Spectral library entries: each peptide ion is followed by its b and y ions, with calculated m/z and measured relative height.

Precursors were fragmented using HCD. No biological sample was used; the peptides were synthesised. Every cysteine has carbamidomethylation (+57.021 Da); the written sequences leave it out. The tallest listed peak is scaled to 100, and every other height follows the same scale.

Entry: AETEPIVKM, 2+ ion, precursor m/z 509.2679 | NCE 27
150.058;11 y1
201.087;59 b2
278.153;37 y2
294.183;9 y5 2+
302.135;14 b3
377.222;11 y3
409.228;4 y7 2+
431.177;6 b4
490.306;2 y4
587.359;82 y5
641.314;4 b6
716.401;14 y6
740.383;7 b7
817.449;100 y7
868.477;2 b8
946.491;4 y8

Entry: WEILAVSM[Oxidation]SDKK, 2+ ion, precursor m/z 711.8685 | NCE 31
147.113;14 y1
275.208;13 y2
316.129;100 b2
429.213;37 b3
441.223;2 y8 2+
477.267;4 y4
497.766;4 y9 2+
542.297;5 b4
554.308;14 y10 2+
613.334;4 b5
618.829;5 y11 2+
624.302;6 y5
810.403;21 y7
881.440;44 y8
994.524;38 y9
1107.608;25 y10
1236.650;6 y11

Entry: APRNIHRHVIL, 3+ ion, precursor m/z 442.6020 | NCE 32
132.102;7 y1
245.186;6 y2
423.246;20 b7 2+
439.241;2 b4
491.776;100 b8 2+
541.310;82 b9 2+
552.325;2 b5
597.852;13 b10 2+
627.881;3 y10 2+
637.414;3 y5
689.384;2 b6
774.473;1 y6
845.485;3 b7

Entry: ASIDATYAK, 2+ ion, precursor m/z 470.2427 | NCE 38
147.113;51 y1
159.076;35 b2
218.150;87 y2
381.213;54 y3
387.187;5 b4
458.225;1 b5
482.261;31 y4
553.298;42 y5
668.325;100 y6
781.409;14 y7
868.441;8 y8